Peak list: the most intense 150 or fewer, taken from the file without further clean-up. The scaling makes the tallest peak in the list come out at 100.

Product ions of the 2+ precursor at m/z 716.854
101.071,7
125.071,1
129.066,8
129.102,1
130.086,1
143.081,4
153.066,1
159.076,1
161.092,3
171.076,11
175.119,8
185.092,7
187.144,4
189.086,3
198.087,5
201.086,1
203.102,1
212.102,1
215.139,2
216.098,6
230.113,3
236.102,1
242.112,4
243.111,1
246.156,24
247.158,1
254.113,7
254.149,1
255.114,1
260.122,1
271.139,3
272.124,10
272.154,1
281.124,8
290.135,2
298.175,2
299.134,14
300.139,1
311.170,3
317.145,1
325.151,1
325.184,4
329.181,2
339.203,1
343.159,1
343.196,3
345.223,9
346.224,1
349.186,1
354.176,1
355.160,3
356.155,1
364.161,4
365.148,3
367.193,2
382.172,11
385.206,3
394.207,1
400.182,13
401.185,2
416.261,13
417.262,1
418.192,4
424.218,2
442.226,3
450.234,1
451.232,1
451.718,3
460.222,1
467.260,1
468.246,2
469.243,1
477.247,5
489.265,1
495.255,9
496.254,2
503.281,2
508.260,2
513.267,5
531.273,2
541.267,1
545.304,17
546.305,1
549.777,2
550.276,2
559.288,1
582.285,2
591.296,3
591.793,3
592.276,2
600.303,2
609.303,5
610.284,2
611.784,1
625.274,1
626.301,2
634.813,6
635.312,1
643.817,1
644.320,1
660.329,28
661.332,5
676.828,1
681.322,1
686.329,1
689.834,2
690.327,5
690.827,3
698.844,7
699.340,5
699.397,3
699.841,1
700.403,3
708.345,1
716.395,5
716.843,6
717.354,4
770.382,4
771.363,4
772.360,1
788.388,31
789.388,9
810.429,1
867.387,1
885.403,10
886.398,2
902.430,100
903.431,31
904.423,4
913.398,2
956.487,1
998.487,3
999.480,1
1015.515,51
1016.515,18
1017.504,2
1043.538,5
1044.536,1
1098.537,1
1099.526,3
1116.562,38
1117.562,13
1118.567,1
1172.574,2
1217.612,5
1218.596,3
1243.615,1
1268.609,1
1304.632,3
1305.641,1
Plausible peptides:
1. GASTTLNQDEAVAR (very strong)
Share of listed intensity explained: 74% | Backbone bonds with an ion: 12 of 13 | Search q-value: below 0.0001 | From protein: Uncharacterized protein (NEZAVI_LOCUS7982, A0A9P0MPU9) | Residues: 363-376 | Precursor neutral mass: 1431.693 Da | Stretches of unproven order: G1-A2
Peak identities: y1 = 175.119, y2 = 246.156, y3 = 345.223, y4 = 416.261, y5 = 545.304, y6 = 660.329, y7 = 788.388, y8 = 902.430, y8^2 = 451.718, y9 = 1015.515, y9^2 = 508.260, y10 = 1116.562, y11 = 1217.612, y11^2 = 609.303, y12 = 1304.632, b2 = 129.066, b3 = 216.098, b4 = 317.145, b5 = 418.192, b6 = 531.273, y7-H2O = 770.382, y7-NH3 = 771.363, y8-NH3 = 885.403, y9-NH3 = 998.487, y10-NH3 = 1099.526, y10-H2O^2 = 549.777, y10-NH3^2 = 550.276, y11-H2O^2 = 600.303, y12-H2O^2 = 643.817, b3-H2O = 198.087, b4-H2O = 299.134, b5-H2O = 400.182, b6-H2O = 513.267, a2 = 101.071, a6 = 503.281, prec-NH3^2 = 708.345, int. AS = 159.076, int. ST-CO = 161.092, int. ST-H2O = 171.076, int. TT-H2O = 185.092, int. TL-CO = 187.144, int. ST = 189.086, int. EA = 201.086, int. TT = 203.102, int. TL = 215.139, int. AST-H2O = 242.112, int. NQ = 243.111, int. AST = 260.122, int. STT-H2O = 272.124, int. STT = 290.135, int. TLN-H2O = 311.170, int. TLN = 329.181, y2 isotope = 247.158, b4-H2O isotope = 300.139, y3 isotope = 346.224, b5-H2O isotope = 401.185, y4 isotope = 417.262, y5 isotope = 546.305, y12-H2O^2 isotope = 644.320, y6 isotope = 661.332, y7-NH3 isotope = 772.360, y7 isotope = 789.388, y8 isotope = 903.431, y9 isotope = 1016.515, y10 isotope = 1117.562, y10 2nd isotope = 1118.567, y12 isotope = 1305.641

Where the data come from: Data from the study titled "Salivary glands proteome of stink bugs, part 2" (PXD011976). The sample was sourced from Nezara viridula. The sample: material: salivary glands; sex and stage: mature female; extract: soluble protein extract, trypsin digest. The protein sample was treated with trypsin for digestion. Acquisition instrument: Q Exactive Plus.